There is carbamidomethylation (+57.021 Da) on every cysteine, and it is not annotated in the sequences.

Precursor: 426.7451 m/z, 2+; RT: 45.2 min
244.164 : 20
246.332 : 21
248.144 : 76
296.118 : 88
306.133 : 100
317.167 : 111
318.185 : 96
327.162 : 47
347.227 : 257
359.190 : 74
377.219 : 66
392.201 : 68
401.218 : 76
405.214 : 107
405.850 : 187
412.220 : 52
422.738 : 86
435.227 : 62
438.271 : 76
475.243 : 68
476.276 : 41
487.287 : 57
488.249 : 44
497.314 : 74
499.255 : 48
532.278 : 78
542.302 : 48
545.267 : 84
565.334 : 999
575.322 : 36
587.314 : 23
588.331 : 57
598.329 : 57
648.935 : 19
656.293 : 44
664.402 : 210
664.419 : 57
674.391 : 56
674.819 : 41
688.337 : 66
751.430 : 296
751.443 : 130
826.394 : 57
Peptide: TSVAFSLK
Assignment confidence: 99%
Not ruled out: none close
Precursor mass error: +0.4 ppm | Intensity explained: 46% | Observed mass: 851.476 Da
Ion assignments:
244.164 : 20 "?"
246.332 : 21 "?"
248.144 : 76 "?"
296.118 : 88 "?"
306.133 : 100 "?"
317.167 : 111 "?"
318.185 : 96 "?"
327.162 : 47 "?"
347.227 : 257 "y3"
359.190 : 74 "b4"
377.219 : 66 "?"
392.201 : 68 "?"
401.218 : 76 "?"
405.214 : 107 "int SVAF"
405.850 : 187 "?"
412.220 : 52 "?"
422.738 : 86 "?"
435.227 : 62 "?"
438.271 : 76 "?"
475.243 : 68 "?"
476.276 : 41 "y4-H2O"
487.287 : 57 "?"
488.249 : 44 "b5-H2O"
497.314 : 74 "?"
499.255 : 48 "?"
532.278 : 78 "?"
542.302 : 48 "?"
545.267 : 84 "?"
565.334 : 999 "y5"
575.322 : 36 "?"
587.314 : 23 "?"
588.331 : 57 "?"
598.329 : 57 "?"
648.935 : 19 "?"
656.293 : 44 "?"
664.402 : 210 "y6"
664.419 : 57 "?"
674.391 : 56 "?"
674.819 : 41 "?"
688.337 : 66 "?"
751.430 : 296 "y7"
751.443 : 130 "?"
826.394 : 57 "?"

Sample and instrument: The sample material stems from Flavobacterium johnsoniae. Sample details: medium: CYE medium. Protein digestion was performed with trypsin. Acquired on timsTOF Pro.